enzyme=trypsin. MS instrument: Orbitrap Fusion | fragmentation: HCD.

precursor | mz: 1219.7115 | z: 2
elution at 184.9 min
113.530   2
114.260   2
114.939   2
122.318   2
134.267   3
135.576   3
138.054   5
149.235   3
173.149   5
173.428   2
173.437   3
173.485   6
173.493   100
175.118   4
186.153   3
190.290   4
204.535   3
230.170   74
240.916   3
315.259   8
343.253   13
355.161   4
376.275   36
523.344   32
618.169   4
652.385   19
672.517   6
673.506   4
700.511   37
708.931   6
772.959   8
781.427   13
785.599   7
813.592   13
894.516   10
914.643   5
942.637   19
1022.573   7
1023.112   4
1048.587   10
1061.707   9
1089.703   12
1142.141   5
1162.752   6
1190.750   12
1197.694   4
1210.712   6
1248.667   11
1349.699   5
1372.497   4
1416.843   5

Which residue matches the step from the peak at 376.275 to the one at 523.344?
The spacing comes out at 147.069. That corresponds to phenylalanine (F), residue mass 147.068.

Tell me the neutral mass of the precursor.
It is 2437.408 Da, since (m/z − 1.00728) × 2 gives that value.

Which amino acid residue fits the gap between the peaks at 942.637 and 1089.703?
Taking the difference yields 147.066, in agreement with phenylalanine (F), residue mass 147.068.

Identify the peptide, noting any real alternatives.
(+229.16)-IK(+229.16)IEFTPEQIEEFK(+229.16), 99%

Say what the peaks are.
230.17 is cleaved tag, 315.26 is a1, 343.25 is b1, 355.16 is int(PEQ), 376.28 is y1, 523.34 is y2, 652.39 is y3, 672.52 is a2, 700.51 is b2, 708.93 is b8++, 772.96 is b9++, 781.43 is y4, 785.60 is a3, 813.59 is b3, 894.52 is y5, 914.64 is a4, 942.64 is b4, 1022.57 is y6, 1048.59 is y13++, 1061.71 is a5, 1089.70 is b5, 1162.75 is a6, 1190.75 is b6, 1210.71 is prec-H2O++, 1248.67 is y8, 1349.70 is y9, 1416.84 is b8

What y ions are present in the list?
y1, y2, y3, y4, y5, y6, y8, y9 and y13.

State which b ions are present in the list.
b1, b2, b3, b4, b5, b6, b8 and b9.